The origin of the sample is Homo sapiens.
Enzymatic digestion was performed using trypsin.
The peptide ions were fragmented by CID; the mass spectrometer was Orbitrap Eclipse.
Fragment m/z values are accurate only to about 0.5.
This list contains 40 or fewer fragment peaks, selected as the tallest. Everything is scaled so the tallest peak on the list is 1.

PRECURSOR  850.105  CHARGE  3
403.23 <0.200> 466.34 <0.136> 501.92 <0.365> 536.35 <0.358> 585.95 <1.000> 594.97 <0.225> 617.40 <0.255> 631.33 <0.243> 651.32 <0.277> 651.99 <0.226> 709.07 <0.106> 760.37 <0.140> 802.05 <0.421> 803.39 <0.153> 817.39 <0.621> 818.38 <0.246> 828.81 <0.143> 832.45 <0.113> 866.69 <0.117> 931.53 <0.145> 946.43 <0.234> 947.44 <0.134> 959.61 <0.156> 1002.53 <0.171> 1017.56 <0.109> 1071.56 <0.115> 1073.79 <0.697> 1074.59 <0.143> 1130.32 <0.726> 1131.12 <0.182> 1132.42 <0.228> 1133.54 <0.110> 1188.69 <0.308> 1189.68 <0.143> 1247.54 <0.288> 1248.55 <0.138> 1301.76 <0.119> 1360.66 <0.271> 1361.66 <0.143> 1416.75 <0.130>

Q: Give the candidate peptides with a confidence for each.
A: [+304.2071]-IAQWQASVLDWEGEDILDR - secure, 99%

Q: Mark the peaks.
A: 1130.32 [b17++], 1073.79 [b16++], 817.39 [y7], 802.05 [b11++], 501.92 [b6++], 1188.69 [b8], 1247.54 [y10], 651.32 [b9++], 1360.66 [y11], 617.40 [b3], 818.38 [y7 M+1], 631.33 [y5], 946.43 [y8], 1132.42 [y9], 594.97 [b8++], 403.23 [y3], 1002.53 [b6], 959.61 [b14++], 803.39 [b4], 931.53 [b5], 1361.66 [y11 M+1], 1189.68 [b8 M+1], 760.37 [y6], 1248.55 [y10 M+1], 466.34 [b5++], 947.44 [y8 M+1], 1416.75 [b10], 1301.76 [b9], 866.69 [b12++], 1071.56 [b7-H2O], 1133.54 [y9 M+1], 709.07 [b10++]

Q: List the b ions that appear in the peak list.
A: b3, b4, b5, b6, b8, b9, b10, b11, b12, b14, b16 and b17.